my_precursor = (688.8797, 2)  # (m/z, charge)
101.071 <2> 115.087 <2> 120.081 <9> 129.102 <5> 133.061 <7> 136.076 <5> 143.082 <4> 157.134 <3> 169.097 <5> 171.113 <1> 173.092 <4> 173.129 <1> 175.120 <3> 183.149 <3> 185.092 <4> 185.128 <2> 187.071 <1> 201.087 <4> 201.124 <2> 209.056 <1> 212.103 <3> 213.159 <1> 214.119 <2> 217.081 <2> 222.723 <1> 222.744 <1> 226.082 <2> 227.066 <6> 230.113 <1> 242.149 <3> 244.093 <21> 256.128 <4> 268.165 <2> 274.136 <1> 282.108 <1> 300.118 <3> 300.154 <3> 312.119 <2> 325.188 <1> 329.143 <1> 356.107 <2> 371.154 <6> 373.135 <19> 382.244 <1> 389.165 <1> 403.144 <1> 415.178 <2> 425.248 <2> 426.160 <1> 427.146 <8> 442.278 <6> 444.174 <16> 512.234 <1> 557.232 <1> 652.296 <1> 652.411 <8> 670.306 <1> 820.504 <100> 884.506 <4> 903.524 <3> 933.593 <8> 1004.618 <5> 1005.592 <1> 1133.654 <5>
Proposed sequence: DQEALPAPLPLGR
Estimated probability: 0.99
Modified residues: none; Formula: C61H101N17O19; Calculated mass: 1375.7460 Da; Precursor error: -0.8 ppm; Backbone bonds with an ion: 7 of 12; From protein: Molybdopterin synthase sulfur carrier subunit (cnxG, A0AA44WM90); Position in protein: 27-39; Organism: Verticillium dahliae; Measured neutral mass: 1375.745 Da
Matched peaks: 820.50 -> y8, 244.09 -> b2, 373.14 -> b3, 444.17 -> b4, 933.59 -> y9, 427.15 -> b4-NH3, 652.41 -> y6, 442.28 -> y4, 227.07 -> b2-NH3, 1133.65 -> y11, 169.10 -> internal PA, 1004.62 -> y10, 201.09 -> internal EA, 173.09 -> internal EA-CO, 175.12 -> y1, 157.13 -> internal AL-CO, 425.25 -> y4-NH3, 101.07 -> imm(Q), 356.11 -> b3-NH3, 185.13 -> internal AL, 268.17 -> internal PLG, 226.08 -> b2-H2O, 171.11 -> internal LG, 329.14 -> internal QEA, 426.16 -> b4-H2O

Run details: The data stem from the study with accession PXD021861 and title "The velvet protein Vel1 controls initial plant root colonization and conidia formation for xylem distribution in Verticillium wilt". The origin of the sample is Verticillium dahliae JR2. Experimental condition: strain: JR2; material: mycelium; medium: potato dextrose medium; time: 72 h growth; extract: GFP-Trap affinity pull-down. The peptides come from proteins digested with trypsin. Measurements were performed with Q Exactive HF as the instrument. Peaks come from MaxQuant's processed lists, in which most multiply charged fragments are given as 1+.